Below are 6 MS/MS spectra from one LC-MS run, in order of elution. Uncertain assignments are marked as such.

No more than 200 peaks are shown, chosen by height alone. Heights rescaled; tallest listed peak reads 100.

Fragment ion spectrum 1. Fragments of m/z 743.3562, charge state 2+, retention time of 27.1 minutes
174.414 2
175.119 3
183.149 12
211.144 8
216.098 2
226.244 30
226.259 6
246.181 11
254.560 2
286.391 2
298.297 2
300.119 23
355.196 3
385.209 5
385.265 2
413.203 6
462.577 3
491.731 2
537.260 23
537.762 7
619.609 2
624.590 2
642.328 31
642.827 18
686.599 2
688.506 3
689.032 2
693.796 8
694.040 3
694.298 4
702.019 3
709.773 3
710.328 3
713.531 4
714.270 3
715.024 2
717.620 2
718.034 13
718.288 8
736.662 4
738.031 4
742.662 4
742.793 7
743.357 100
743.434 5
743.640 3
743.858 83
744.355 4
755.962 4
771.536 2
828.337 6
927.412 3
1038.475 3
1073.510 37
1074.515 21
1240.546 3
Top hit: SDPIPEKNDEDVK (prob. 0.90)
Elemental formula: C62H100N16O26; Calculated monoisotopic mass: 1484.6995 Da; Matched intensity: 69%
Annotation:
246.18,y2
1073.51,y9
537.26,y9++
642.33,y11++
300.12,b3
413.20,b4
385.21,a4
743.36,p++
183.15,int(PI-CO)
211.14,int(PI)
355.20,int(PEK)
537.76,y9++ 13C
642.83,y11++ 13C
743.86,p++ 13C
744.36,p++ 13C2
1074.52,y9 13C

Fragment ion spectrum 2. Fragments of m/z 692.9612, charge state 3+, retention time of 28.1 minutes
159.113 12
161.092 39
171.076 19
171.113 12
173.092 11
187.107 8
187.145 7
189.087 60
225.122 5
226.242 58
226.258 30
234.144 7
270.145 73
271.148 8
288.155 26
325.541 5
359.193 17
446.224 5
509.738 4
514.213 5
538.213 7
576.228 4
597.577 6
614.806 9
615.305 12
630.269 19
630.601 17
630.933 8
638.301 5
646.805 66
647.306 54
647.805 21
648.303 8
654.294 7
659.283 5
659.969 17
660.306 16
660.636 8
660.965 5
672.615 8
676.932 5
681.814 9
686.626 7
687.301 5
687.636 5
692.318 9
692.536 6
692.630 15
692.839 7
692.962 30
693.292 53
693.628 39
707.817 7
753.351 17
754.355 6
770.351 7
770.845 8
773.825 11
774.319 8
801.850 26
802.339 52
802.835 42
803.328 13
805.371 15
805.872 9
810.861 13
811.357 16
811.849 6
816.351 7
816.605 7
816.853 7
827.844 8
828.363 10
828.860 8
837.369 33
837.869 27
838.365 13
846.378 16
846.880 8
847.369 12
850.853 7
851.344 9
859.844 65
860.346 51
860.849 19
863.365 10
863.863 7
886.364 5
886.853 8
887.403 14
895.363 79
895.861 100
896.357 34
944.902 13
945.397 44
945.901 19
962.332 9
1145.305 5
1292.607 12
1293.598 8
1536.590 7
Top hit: TSVADGSS(+79.97)PPHSHNIEM(+15.99)SK (prob. 0.70) or TSVADGS(+79.97)SPPHSHNIEM(+15.99)SK (prob. 0.20)
The peaks do not settle the modification site.
Annotation, taking the likeliest candidate:
234.14,y2
1292.61,y11
646.81,y11++
773.83,y13++
802.34,y14++
859.84,y15++
895.36,y16++
944.90,y17++
630.27,y17+++
659.28,y18+++
189.09,b2
288.16,b3
359.19,b4
446.22,y4-CH4SO
614.81,y11-CH4SO++
810.86,y15-H3PO4++
827.84,y15-CH4SO++
846.38,y16-H3PO4++
863.37,y16-CH4SO++
886.36,y16-H2O++
886.85,y16-NH3++
171.08,b2-H2O
270.15,b3-H2O
161.09,a2
692.96,p+++
159.11,int(SV-CO)
171.11,int(VA)
187.11,int(SV)
271.15,b3-H2O 13C
615.31,y11-CH4SO++ 13C
630.60,y17+++ 13C
630.93,y17+++ 13C2
647.31,y11++ 13C
647.81,y11++ 13C2
648.30,y11++ 13C3
693.29,p+++ 13C
693.63,p+++ 13C2
802.84,y14++ 13C
811.36,y15-H3PO4++ 13C
846.88,y16-H3PO4++ 13C
860.35,y15++ 13C
860.85,y15++ 13C2
863.86,y16-CH4SO++ 13C
895.86,y16++ 13C
896.36,y16++ 13C2

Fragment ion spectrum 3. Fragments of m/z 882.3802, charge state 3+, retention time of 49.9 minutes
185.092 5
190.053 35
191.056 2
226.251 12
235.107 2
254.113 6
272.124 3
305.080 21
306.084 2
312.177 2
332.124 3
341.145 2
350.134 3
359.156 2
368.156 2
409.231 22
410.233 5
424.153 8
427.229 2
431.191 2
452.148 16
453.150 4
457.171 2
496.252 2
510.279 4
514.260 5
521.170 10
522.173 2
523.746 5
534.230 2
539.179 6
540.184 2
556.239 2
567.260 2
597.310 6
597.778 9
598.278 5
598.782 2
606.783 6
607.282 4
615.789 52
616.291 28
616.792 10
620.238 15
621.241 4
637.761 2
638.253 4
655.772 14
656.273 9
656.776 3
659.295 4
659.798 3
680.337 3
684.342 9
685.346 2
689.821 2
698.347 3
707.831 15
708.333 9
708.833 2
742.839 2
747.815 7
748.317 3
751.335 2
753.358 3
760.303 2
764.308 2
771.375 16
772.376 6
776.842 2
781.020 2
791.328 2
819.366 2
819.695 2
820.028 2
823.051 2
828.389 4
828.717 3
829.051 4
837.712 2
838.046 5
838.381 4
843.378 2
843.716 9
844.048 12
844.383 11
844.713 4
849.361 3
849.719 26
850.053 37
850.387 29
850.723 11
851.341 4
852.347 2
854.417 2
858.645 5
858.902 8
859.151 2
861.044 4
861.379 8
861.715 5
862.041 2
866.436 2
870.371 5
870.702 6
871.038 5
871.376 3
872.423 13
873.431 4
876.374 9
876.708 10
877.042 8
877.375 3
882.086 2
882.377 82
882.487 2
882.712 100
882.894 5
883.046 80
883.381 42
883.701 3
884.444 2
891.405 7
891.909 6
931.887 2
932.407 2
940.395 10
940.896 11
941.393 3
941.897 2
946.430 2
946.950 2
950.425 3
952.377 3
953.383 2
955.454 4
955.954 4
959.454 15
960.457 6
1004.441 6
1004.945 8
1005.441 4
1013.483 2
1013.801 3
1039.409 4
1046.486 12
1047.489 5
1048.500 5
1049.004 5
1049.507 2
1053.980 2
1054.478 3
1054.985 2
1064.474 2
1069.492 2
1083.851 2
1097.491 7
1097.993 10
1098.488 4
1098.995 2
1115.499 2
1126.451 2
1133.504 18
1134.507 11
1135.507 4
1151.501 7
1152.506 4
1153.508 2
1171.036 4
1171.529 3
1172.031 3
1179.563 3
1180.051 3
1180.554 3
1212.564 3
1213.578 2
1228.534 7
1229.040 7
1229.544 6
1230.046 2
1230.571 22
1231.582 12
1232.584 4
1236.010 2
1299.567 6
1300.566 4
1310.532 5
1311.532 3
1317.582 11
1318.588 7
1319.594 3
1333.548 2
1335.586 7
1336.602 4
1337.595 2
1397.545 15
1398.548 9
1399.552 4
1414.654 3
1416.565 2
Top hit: (+42.01)-M(+15.99)DFSVKPSGGS(+79.97)PSPSSSTSSSTPHR (prob. 0.55) or (+42.01)-M(+15.99)DFSVKPSGGSPS(+79.97)PSSSTSSSTPHR (prob. 0.40)
The peaks do not settle the modification site.
Annotation, taking the likeliest candidate:
312.18,y2
409.23,y3
510.28,y4
597.31,y5
684.34,y6
771.38,y7
872.42,y8
959.45,y9
1046.49,y10
523.75,y10++
567.26,y11++
1230.57,y12
615.79,y12++
1414.65,y14
707.83,y14++
791.33,y15++
940.40,y19++
1004.44,y20++
1053.98,y21++
1097.49,y22++
1171.04,y23++
781.02,y23+++
1228.53,y24++
819.37,y24+++
190.05,b1
305.08,b2
452.15,b3
539.18,b4
638.25,b5
950.43,b8
1064.47,b10
1236.01,b24++
753.36,y7-H2O
854.42,y8-H2O
1115.50,y11-H2O
1212.56,y12-H2O
606.78,y12-H2O++
891.41,y19-H3PO4++
931.89,y19-NH3++
955.45,y20-H3PO4++
521.17,b4-H2O
620.24,b5-H2O
1397.55,b13-H2O
751.34,b15-H3PO4++
424.15,a3
849.72,p-H3PO4+++
861.04,p-CH4SO+++
876.37,p-H2O+++
882.38,p+++
185.09,int(PS)
235.11,int(FS)
254.11,int(SPS-H2O)
272.12,int(SPS)
332.12,int(DFS-H2O)
350.13,int(DFS)
359.16,int(SPSS)
191.06,b1 13C
306.08,b2 13C
410.23,y3 13C
453.15,b3 13C
522.17,b4-H2O 13C
540.18,b4 13C
607.28,y12-H2O++ 13C
616.29,y12++ 13C
616.79,y12++ 13C2
621.24,b5-H2O 13C
685.35,y6 13C
708.33,y14++ 13C
708.83,y14++ 13C2
772.38,y7 13C
819.70,y24+++ 13C
820.03,y24+++ 13C2
850.05,p-H3PO4+++ 13C
850.39,p-H3PO4+++ 13C2
850.72,p-H3PO4+++ 13C3
861.38,p-CH4SO+++ 13C
861.72,p-CH4SO+++ 13C2
873.43,y8 13C
876.71,p-H2O+++ 13C
877.04,p-H2O+++ 13C2
877.38,p-H2O+++ 13C3
882.71,p+++ 13C
883.05,p+++ 13C2
883.38,p+++ 13C3
891.91,y19-H3PO4++ 13C
940.90,y19++ 13C
941.39,y19++ 13C2
941.90,y19++ 13C3
955.95,y20-H3PO4++ 13C
960.46,y9 13C
1004.95,y20++ 13C
1005.44,y20++ 13C2
1047.49,y10 13C
1048.50,y10 13C2
1049.51,y10 13C3
1054.48,y21++ 13C
1054.99,y21++ 13C2
1097.99,y22++ 13C
1098.49,y22++ 13C2
1099.00,y22++ 13C3
1171.53,y23++ 13C
1172.03,y23++ 13C2
1213.58,y12-H2O 13C
1229.04,y24++ 13C
1229.54,y24++ 13C2
1230.05,y24++ 13C3
1231.58,y12 13C
1232.58,y12 13C2
1398.55,b13-H2O 13C
1399.55,b13-H2O 13C2

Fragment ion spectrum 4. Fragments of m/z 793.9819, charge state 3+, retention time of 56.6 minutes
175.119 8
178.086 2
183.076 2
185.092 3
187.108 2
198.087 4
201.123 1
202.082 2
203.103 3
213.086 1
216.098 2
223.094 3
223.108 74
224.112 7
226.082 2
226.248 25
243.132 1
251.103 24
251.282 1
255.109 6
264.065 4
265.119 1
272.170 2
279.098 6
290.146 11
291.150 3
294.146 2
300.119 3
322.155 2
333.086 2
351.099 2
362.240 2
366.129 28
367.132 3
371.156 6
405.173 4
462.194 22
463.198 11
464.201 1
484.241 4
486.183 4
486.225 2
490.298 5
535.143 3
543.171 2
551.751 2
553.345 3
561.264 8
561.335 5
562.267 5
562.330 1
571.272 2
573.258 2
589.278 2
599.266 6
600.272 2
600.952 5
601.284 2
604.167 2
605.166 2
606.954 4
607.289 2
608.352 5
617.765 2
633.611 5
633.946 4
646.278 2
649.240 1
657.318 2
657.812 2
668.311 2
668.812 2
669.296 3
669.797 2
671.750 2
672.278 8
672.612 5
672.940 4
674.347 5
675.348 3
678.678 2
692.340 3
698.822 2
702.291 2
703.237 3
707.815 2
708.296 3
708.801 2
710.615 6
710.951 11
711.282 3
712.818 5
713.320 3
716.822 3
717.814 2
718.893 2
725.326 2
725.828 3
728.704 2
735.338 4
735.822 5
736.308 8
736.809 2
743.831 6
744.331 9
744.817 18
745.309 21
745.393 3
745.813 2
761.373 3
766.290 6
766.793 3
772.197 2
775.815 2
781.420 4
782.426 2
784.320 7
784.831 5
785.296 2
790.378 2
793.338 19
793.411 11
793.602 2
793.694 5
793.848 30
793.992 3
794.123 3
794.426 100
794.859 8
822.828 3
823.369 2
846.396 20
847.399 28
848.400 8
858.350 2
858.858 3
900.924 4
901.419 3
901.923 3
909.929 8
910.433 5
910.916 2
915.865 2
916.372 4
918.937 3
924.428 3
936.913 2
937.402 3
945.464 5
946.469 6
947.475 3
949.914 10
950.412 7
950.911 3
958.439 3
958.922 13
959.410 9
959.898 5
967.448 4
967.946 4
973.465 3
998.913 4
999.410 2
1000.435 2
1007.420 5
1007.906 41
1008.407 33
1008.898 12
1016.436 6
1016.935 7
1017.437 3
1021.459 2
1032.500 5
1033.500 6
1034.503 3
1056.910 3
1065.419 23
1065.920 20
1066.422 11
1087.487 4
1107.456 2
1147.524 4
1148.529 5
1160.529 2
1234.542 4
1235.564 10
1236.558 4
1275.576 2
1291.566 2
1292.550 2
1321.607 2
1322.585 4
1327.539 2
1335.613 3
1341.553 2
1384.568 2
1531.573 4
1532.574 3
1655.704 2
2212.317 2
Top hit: SYDPSDAIGTS(+79.97)S(+79.97)EEGYAGASKK (prob. 0.65) or SYDPSDAIGT(+79.97)SS(+79.97)EEGYAGASKK (prob. 0.15) or SYDPSDAIGT(+79.97)S(+79.97)SEEGYAGASKK (prob. 0.15)
The peaks do not settle the modification site.
Annotation, taking the likeliest candidate:
362.24,y3
490.30,y5
561.34,y6
781.42,y8
1531.57,y14
766.29,y14++
822.83,y15++
858.35,y16++
915.87,y17++
1007.91,y19++
1065.42,y20++
710.62,y20+++
251.10,b2
366.13,b3
958.92,y19-H3PO4++
1016.44,y20-H3PO4++
1056.91,y20-NH3++
223.11,a2
198.09,int(GAS-H2O)
216.10,int(GAS)
300.12,int(DPS)
371.16,int(PSDA)
484.24,int(PSDAI)
224.11,a2 13C
367.13,b3 13C
710.95,y20+++ 13C
711.28,y20+++ 13C2
766.79,y14++ 13C
782.43,y8 13C
858.86,y16++ 13C
916.37,y17++ 13C
1008.41,y19++ 13C
1016.94,y20-H3PO4++ 13C
1017.44,y20-H3PO4++ 13C2
1065.92,y20++ 13C
1066.42,y20++ 13C2
1532.57,y14 13C

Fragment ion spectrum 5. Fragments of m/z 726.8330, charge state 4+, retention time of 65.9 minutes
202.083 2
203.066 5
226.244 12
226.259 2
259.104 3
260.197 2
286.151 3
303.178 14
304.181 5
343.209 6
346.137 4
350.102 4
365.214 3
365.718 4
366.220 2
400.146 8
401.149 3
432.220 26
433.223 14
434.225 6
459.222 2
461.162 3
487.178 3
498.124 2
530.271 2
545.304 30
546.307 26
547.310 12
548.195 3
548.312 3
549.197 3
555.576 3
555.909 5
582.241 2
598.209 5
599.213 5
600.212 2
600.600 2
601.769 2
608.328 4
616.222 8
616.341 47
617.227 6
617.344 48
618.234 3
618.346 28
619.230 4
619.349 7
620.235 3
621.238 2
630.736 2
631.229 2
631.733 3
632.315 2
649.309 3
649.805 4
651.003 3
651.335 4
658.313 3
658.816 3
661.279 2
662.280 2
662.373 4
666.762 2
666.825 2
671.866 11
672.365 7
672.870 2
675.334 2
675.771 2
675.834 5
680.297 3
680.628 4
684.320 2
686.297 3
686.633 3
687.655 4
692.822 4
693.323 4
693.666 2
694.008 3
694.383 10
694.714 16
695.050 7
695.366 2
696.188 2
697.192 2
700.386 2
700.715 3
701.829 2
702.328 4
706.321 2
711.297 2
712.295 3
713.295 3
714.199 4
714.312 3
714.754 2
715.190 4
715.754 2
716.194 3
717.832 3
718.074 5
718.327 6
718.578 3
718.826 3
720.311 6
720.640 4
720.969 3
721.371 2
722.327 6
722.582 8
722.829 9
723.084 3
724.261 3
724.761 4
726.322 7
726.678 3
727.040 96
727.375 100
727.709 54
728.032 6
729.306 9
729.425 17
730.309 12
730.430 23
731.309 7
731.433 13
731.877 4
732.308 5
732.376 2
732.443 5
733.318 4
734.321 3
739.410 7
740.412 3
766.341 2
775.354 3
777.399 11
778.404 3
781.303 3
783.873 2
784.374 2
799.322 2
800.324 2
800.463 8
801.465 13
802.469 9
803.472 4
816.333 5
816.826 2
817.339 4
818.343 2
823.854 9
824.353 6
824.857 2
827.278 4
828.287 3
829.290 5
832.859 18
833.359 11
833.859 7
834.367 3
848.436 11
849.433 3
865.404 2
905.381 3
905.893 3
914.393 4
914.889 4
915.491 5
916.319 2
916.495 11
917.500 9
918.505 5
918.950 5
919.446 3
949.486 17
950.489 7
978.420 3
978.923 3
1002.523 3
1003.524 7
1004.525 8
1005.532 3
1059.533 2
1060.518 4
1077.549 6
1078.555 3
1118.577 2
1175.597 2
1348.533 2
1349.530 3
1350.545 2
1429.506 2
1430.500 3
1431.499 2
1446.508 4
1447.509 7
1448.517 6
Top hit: ERPRS(+79.97)PPTNSLSM(+15.99)DYQTADSESVLK (prob. 0.75) or ERPRSPPTNS(+79.97)LSM(+15.99)DYQTADSESVLK (prob. 0.10)
The peaks do not settle the modification site.
Annotation, taking the likeliest candidate:
260.20,y2
662.37,y6
777.40,y7
848.44,y8
949.49,y9
1077.55,y10
286.15,b2
601.77,b10++
658.31,b11++
701.83,b12++
832.86,b14++
555.58,b14+++
914.39,b15++
978.42,b16++
686.30,b17+++
1059.53,y10-H2O
1060.52,y10-NH3
530.27,y10-H2O++
608.33,b5-H3PO4
649.31,b11-H2O++
649.81,b11-NH3++
692.82,b12-H2O++
766.34,b13-H2O++
783.87,b14-H3PO4++
823.85,b14-H2O++
865.40,b15-H3PO4++
905.38,b15-H2O++
722.33,p-H2O++++
722.58,p-NH3++++
350.10,int(SM(+15.99)D)
555.91,b14+++ 13C
658.82,b11++ 13C
686.63,b17+++ 13C
693.32,b12-H2O++ 13C
702.33,b12++ 13C
722.83,p-NH3++++ 13C
723.08,p-NH3++++ 13C2
778.40,y7 13C
784.37,b14-H3PO4++ 13C
824.35,b14-H2O++ 13C
824.86,b14-H2O++ 13C2
833.36,b14++ 13C
833.86,b14++ 13C2
834.37,b14++ 13C3
849.43,y8 13C
914.89,b15++ 13C
950.49,y9 13C
978.92,b16++ 13C
1078.56,y10 13C

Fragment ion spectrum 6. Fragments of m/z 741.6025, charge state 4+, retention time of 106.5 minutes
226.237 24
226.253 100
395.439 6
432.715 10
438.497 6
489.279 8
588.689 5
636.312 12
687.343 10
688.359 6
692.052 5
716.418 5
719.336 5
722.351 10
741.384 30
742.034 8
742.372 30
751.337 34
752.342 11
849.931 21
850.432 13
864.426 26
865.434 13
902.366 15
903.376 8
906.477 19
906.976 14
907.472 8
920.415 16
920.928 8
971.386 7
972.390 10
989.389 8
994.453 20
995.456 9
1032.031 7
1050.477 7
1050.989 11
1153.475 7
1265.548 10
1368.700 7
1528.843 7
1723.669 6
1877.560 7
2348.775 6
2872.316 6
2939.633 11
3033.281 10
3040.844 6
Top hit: SGGHDYDGLSYISDKPFFILDM(+15.99)SNIR (prob. 0.90)
Elemental formula: C132H195N33O43S; Calculated monoisotopic mass: 2962.3807 Da; Matched intensity: 41%
Annotation:
489.28,y4
636.31,y5
751.34,y6
864.43,y7
432.72,y7++
1368.70,y11
849.93,y14++
906.48,y15++
902.37,b9
989.39,b10
1265.55,b12
920.42,b17++
687.34,y6-CH4SO
971.39,b10-H2O
752.34,y6 13C
850.43,y14++ 13C
865.43,y7 13C
903.38,b9 13C
906.98,y15++ 13C
907.47,y15++ 13C2

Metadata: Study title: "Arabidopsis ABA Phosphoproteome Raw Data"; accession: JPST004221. The analysed material came from Arabidopsis thaliana. Phosphopeptides enriched by HAMMOC (hydroxy acid-modified metal oxide chromatography); label-free quantification by data-dependent acquisition on a Q Exactive. Experimental condition: strain: Col-0; genotype: wild type; material: root; treatment: abscisic acid (ABA); dose: 50 µM; time: 0 min; extract: phosphopeptide enrichment (HAMMOC). Peptides were generated by digestion with trypsin. Acquisition: HCD on Q Exactive.